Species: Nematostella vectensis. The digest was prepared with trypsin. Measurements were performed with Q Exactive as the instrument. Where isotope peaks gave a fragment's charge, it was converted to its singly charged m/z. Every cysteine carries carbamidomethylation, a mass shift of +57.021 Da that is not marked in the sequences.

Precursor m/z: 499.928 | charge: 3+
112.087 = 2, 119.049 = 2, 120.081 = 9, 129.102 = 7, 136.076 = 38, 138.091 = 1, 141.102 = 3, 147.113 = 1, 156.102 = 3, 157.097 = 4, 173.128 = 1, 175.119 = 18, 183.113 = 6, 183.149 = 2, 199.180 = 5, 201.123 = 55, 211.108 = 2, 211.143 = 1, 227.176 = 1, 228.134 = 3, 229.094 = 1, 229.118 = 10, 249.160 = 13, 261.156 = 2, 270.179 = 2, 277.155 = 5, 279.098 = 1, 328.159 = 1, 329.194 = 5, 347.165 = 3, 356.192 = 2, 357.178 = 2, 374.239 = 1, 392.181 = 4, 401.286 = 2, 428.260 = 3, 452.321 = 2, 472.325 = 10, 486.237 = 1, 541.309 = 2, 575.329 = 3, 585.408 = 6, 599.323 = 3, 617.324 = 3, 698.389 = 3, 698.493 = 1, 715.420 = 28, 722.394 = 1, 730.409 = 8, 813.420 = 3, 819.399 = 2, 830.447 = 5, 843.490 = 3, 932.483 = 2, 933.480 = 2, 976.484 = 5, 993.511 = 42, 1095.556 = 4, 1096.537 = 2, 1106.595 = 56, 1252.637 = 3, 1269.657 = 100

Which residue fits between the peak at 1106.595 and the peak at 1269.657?
The residue mass of tyrosine (Y) is 163.063, which matches the gap of 163.062.

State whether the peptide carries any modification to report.
Negative.

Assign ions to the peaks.
y1 +R = 175.119 | y3 +GD = 347.165 | y6 +VLR = 715.420 | y7 +D = 830.447 | y8 +Y = 993.511 | y9 +L = 1106.595 | y10 +Y = 1269.657 | b2 +DL = 229.118 | b3 +Y = 392.181 | y4-NH3 = 486.237 | y5-NH3 = 599.323 | y6-NH3 = 698.389 | y7-NH3 = 813.420 | y8-NH3 = 976.484 | y10-NH3 = 1252.637 | b2-H2O = 211.108 | a2 = 201.123 | internal LY-CO = 249.160 | internal LY = 277.155 | internal YD = 279.098 | immonium R-NH3 = 112.087 | immonium Y = 136.076

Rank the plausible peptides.
DLYLYDVLRGDR - very strong, 99%

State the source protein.
Asparagine synthetase [glutamine-hydrolyzing] (NEMVEDRAFT_v1g163815, A7RXD3), residues 393 to 404.